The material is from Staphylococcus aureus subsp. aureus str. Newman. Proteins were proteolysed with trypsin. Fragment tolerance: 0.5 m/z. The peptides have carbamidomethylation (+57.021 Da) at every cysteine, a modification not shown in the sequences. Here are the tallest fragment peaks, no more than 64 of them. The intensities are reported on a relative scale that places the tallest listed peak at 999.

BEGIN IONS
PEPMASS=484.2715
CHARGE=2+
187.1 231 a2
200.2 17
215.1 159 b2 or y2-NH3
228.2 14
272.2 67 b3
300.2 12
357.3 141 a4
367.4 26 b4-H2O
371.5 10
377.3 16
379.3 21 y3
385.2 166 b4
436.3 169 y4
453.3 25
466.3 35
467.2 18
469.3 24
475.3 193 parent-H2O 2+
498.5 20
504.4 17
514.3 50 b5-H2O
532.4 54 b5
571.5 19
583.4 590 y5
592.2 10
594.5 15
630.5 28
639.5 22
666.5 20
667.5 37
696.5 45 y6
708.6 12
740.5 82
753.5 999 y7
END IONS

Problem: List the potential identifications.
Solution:
- TIGIFGFGR [secure]

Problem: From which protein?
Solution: Formate dehydrogenase (NWMN_0121, A0A0H3KDH5), residues 158 to 166.

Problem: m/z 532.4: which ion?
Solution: You are looking at b5 at m/z 532.4, which corresponds to the first 5 residues (TIGIF), charge 1+.